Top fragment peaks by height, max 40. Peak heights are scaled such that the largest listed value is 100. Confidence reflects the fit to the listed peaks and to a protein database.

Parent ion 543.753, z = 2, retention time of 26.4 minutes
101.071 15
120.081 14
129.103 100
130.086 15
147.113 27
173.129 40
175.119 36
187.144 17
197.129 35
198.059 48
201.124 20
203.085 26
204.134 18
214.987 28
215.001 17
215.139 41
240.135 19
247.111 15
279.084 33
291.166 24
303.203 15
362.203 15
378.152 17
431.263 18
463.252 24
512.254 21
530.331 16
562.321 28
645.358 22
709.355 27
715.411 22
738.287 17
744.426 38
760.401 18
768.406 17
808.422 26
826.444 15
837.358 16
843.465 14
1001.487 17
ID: M(ox)MVM(ox)VTASGK
Conf.: leaning, 65%
Next best: MM(ox)VM(ox)VTASGK, doubtful, 35%
Annotation for the first candidate: 129.103 [y1-H2O], 130.086 [y1-NH3], 147.113 [y1], 204.134 [y2], 279.084 [b2], 291.166 [y3], 362.203 [y4], 378.152 [b3], 463.252 [y5], 562.321 [y6], 645.358 [y7-CH4SO], 709.355 [y7], 744.426 [y8-CH4SO], 808.422 [y8]

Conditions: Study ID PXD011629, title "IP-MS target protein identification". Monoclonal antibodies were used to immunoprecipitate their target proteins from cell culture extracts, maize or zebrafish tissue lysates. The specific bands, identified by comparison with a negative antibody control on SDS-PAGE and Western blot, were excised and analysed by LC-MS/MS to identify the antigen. Sample conditions: material: SDS-PAGE gel band of immunoprecipitate; treatment: immunoprecipitation with monoclonal antibody; extract: antibody pull-down, in-gel digest. Digestion protease: trypsin. Fragmentation by HCD.